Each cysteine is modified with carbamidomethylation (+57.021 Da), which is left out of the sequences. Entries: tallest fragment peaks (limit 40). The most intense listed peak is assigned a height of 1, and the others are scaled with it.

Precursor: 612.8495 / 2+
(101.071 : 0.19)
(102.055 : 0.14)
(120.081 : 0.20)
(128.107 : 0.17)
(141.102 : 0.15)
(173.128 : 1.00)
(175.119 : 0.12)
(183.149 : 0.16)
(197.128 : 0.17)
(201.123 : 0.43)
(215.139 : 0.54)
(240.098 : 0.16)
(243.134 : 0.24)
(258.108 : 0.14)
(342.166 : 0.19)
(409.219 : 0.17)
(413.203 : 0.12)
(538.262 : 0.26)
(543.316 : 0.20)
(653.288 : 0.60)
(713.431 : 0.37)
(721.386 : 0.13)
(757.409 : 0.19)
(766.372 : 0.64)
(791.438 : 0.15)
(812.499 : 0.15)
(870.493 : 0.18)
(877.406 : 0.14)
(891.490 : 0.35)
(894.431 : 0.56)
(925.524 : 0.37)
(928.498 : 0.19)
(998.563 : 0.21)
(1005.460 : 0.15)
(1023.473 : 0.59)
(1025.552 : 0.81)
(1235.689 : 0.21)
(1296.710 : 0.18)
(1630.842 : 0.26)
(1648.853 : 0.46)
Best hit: [Acetyl]-LADAVGLTLGPR
Est. probability: 40%
Alternatives: none close
Fragment ions: 128.107 a1, 175.119 y1, 342.166 b3, 413.203 b4, 713.431 y7, 812.499 y8, 998.563 y10

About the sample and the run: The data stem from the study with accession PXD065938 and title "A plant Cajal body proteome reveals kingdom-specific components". This one is from Nicotiana benthamiana. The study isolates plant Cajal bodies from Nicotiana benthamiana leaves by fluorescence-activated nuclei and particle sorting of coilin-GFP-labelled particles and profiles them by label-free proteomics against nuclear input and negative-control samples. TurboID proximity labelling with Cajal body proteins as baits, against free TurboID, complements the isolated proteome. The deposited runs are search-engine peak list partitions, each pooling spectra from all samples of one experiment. The peptides result from digestion with trypsin. Charge deconvolution was applied to those fragments whose charge was readable.